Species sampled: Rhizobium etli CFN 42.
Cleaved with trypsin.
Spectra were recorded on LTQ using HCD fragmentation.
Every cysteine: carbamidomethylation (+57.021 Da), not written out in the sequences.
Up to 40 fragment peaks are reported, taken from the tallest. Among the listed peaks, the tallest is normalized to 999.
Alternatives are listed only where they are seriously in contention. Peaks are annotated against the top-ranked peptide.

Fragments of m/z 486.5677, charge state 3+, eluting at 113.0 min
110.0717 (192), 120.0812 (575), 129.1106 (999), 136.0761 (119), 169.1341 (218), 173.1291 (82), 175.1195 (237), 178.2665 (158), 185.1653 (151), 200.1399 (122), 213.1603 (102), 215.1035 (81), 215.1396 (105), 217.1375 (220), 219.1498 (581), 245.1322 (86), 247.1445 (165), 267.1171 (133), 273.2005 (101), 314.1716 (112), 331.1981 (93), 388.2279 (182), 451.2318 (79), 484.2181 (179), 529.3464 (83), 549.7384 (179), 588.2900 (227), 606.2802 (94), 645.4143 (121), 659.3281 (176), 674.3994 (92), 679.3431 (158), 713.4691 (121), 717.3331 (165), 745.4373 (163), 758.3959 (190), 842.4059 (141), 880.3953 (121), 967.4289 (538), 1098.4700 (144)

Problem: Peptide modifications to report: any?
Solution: No, nothing to report.

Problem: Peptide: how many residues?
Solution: A total of 11 residues.

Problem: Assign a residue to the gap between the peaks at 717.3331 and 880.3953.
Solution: Gap of 163.0622 observed, consistent with residue mass 163.0633 for tyrosine (Y).

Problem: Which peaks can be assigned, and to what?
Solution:
m/z 175.1195: y1
m/z 451.2318: y3
m/z 588.2900: y4
m/z 717.3331: y5
m/z 880.3953: y6
m/z 967.4289: y7
m/z 484.2181: y7++
m/z 1098.4700: y8
m/z 549.7384: y8++
m/z 606.2802: y9++
m/z 247.1445: b2
m/z 219.1498: a2
m/z 185.1653: internal-VL-CO
m/z 213.1603: internal-VL
m/z 217.1375: internal-LM-CO
m/z 245.1322: internal-LM
m/z 110.0717: imm(H)
m/z 120.0812: imm(F)
m/z 136.0761: imm(Y)

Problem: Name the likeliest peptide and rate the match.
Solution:
1) FVLMSYEHFER	very strong

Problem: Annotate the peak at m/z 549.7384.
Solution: The ion y8++ gives the peak at m/z 549.7384; it corresponds to the last 8 residues (MSYEHFER), charge 2+.

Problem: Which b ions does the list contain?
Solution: b2.

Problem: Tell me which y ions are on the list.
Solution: y1, y3, y4, y5, y6, y7, y8 and y9.